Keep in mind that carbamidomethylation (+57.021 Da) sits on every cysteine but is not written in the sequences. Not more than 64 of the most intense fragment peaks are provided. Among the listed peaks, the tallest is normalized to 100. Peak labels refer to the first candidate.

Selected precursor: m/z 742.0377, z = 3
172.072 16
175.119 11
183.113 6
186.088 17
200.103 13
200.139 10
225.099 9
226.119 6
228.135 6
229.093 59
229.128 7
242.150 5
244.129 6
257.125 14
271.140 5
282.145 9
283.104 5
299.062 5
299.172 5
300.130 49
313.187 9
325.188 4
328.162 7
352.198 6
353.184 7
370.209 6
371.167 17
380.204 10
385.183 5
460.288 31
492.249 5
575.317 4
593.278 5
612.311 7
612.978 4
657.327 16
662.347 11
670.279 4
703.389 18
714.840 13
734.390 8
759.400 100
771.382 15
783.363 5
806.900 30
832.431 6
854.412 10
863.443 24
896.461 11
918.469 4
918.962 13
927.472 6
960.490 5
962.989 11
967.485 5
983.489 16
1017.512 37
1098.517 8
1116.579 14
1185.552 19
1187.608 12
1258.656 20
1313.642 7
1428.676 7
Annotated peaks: y1 (175.119), y4 (460.288), y5 (575.317), y6 (662.347), y7 (759.400), y7^2 (380.204), y8 (896.461), y9 (983.489), y9^2 (492.249), y10 (1098.517), y11 (1185.552), y11^2 (593.278), y12 (1313.642), y12^2 (657.327), y13 (1428.676), y13^2 (714.840), y14^2 (771.382), y15^2 (806.900), y16^2 (863.443), y17^2 (927.472), y18^2 (962.989), b2 (172.072), b3 (229.093), b4 (300.130), b5 (371.167), b7 (612.311), y17-H2O^2 (918.469), y17-NH3^2 (918.962), internal GGA (186.088), internal AQ (200.103), internal SH (225.099), internal QL (242.150), internal DK (244.129), internal GGAA (257.125), internal AAQ (271.140), internal AQL (313.187), internal GAAQ (328.162)
ID: [+43.0058]-AGGAAQLALDKSDSHPSDALTR
Probability correct: 0.99
Other contenders: none in contention
Theoretical neutral mass: 2223.0880 Da; Mass error: +1.5 ppm; Bond coverage: 18 of 21; Source protein: Very long-chain specific acyl-CoA dehydrogenase, mitochondrial (ACADVL, P49748); Protein's organism: Homo sapiens; Neutral mass: 2223.091 Da; Residues whose order the peaks leave open: A1-G2, A19-T21

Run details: The sample was obtained from Homo sapiens. Conditions of this sample: material: lung tissue; clinical group: lung squamous cell carcinoma tumor; method: label-free LC-MS/MS, Q Exactive, basic reversed-phase fractionation; fraction: bRPLC fraction 11. MS/MS fragmentation: HCD.